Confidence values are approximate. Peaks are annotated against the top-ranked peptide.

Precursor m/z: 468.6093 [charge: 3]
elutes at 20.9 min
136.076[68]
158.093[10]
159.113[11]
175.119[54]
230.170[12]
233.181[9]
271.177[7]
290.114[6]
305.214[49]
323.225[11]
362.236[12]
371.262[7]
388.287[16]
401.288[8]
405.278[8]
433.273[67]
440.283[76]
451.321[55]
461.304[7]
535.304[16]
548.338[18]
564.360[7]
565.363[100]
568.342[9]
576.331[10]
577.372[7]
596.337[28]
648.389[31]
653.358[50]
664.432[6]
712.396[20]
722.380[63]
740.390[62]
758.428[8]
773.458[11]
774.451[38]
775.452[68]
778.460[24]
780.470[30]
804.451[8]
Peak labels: Y immonium (136.076) | whole tag (305.214) | b1 (362.236) | a2 (405.278) | b2 (433.273) | y1 (451.321) | y2-NH3 (548.338) | y2 (565.363) | a3 (568.342) | b3 (596.337) | b4 (653.358) | y3 (664.432) | a5 (712.396) | b5-H2O (722.380) | b5 (740.390)
Proposed peptide: [TMTpro]-GAYGSVNK[TMTpro]
How sure: high, 99%
Elemental formula: C50[13C]14H104N12[15N]4O18
Share of listed intensity explained: 56%
Backbone bonds with an ion: 7 of 7
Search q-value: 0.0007
Protein match: Dual specificity mitogen-activated protein kinase kinase 4 (Map2k4, P47809)
Neutral mass: 1402.806 Da

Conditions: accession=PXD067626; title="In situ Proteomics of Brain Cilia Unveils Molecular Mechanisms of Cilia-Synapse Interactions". The sample was sourced from Mus musculus. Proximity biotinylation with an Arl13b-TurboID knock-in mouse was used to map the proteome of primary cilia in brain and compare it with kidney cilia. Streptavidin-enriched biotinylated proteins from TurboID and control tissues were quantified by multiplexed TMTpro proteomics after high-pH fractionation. The sample: extract: streptavidin-enriched biotinylated proteins; fraction: fraction 7. Digestion was done with trypsin. Precursors were fragmented using HCD.